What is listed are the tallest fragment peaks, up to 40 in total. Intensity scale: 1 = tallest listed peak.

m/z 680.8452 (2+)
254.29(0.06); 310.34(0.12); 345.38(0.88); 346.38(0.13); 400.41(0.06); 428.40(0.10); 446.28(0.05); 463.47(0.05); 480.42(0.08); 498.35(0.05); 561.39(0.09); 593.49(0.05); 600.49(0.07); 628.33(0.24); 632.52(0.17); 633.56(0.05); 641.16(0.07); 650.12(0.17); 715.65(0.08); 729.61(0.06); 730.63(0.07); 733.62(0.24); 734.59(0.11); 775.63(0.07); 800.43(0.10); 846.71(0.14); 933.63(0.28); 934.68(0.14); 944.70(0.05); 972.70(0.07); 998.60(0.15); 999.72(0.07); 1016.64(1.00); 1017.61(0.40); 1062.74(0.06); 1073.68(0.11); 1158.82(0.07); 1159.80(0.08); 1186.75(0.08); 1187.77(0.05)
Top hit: (+27.99)-RNESLTATDGLR - 80%
Observed mass: 1359.676 Da
Peak identities: 345.38 y3 | 400.41 a3 | 428.40 b3 | 498.35 b4-17 | 561.39 y5 | 600.49 a5 | 628.33 b5 | 632.52 y6 | 633.56 y6 isotope | 729.61 b6 | 733.62 y7 | 734.59 y7 isotope | 800.43 b7 | 846.71 y8 | 933.63 y9 | 934.68 y9 isotope | 998.60 b9-18 | 1016.64 b9 | 1017.61 b9 isotope | 1062.74 y10 | 1073.68 b10 | 1159.80 y11-17 | 1186.75 b11 | 1187.77 b11 isotope

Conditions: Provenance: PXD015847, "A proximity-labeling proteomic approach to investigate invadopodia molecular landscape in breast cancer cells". Sample organism: Homo sapiens. Sample details: strain: MDA-MB-231; material: cells; extract: avidin pulldown of biotinylated proteins. Peptides were produced with trypsin as the protease. Mass spectrometer used: LTQ Orbitrap Velos. MS2 resolution: low (0.5 m/z tolerance).